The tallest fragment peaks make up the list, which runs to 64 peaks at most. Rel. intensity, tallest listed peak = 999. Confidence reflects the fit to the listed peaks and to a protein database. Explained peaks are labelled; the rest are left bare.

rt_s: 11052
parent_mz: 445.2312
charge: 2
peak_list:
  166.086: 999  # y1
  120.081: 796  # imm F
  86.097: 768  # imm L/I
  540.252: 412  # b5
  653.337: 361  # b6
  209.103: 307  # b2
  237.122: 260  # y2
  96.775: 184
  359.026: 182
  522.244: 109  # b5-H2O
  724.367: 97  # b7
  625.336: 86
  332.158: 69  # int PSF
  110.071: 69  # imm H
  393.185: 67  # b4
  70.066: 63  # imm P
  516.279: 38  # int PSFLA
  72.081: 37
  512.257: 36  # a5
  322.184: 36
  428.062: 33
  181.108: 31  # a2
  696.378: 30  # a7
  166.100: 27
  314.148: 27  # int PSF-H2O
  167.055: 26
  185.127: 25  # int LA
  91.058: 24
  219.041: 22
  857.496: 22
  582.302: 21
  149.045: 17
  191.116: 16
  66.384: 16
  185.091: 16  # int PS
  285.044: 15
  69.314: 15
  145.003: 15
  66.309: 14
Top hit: HAPSFLAF
Reliability: very high, 98%
Monoisotopic mass: 888.4494 Da; Mass error: -1.7 ppm; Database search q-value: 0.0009; Observed mass: 888.448 Da; Peptide ends: one end was not made by the enzyme; Order taken from the database: H1-A2, P3-S4

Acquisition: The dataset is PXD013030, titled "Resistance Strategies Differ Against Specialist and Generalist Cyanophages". Digestion of the proteins employed trypsin. Setup: Q Exactive, HCD.